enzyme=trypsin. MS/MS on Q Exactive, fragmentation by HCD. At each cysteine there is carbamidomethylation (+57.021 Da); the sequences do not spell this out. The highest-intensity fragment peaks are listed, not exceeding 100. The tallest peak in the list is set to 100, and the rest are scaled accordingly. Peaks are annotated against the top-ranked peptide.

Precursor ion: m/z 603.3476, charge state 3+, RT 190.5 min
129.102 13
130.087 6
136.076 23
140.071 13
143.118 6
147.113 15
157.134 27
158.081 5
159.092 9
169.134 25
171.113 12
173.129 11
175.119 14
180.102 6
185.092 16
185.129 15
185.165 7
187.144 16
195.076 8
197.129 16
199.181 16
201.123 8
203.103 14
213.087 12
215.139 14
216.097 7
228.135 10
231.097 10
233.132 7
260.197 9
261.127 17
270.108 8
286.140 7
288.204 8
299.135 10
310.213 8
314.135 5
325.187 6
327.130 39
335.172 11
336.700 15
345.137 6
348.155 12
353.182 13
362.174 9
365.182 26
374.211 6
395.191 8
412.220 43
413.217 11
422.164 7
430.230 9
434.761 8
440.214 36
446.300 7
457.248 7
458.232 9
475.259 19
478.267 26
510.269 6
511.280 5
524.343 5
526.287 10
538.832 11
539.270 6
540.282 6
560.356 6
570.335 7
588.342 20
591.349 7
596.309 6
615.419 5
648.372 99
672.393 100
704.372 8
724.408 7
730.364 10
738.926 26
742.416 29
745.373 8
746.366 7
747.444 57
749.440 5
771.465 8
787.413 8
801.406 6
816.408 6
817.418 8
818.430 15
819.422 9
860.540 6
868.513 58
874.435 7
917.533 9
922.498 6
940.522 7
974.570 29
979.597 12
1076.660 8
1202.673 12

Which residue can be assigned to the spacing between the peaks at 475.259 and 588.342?
Spacing 113.083 -> leucine or isoleucine (L/I), residue mass 113.084.

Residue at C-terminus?
Lysine (K).

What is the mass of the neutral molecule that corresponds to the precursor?
1807.021 Da, where the mass equals 3 times (m/z − 1.00728).

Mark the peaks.
y6 = 672.393; y8 = 868.513; b7 = 742.416; b5 = 588.342; b4 = 475.259; b2-H2O = 197.129; a2 = 187.144; y6 2+ = 336.700; y1 = 147.113; b2 = 215.139; y1-H2O = 129.102; int. PGPT = 353.182; y12-H2O = 1202.673; int. PESVL = 526.287; int. TLM[Oxidation] = 362.174; y2 = 260.197; b3-H2O = 310.213; y7 = 771.465; y8 2+ = 434.761; b9 = 940.522; y4 = 446.300; b5-H2O = 570.335; b7-H2O = 724.408; b4-H2O = 457.248; b9-H2O = 922.498; y1-NH3 = 130.087; int. LM[Oxidation]I = 374.211; b5-CH4SO = 524.343; int. PES = 314.135

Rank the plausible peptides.
- LTLM[Oxidation]IPGPTPVPESVLK: very high, 99%

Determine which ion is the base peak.
The peak at m/z 672.393 is y6: the last 6 residues (PESVLK), charge 1+.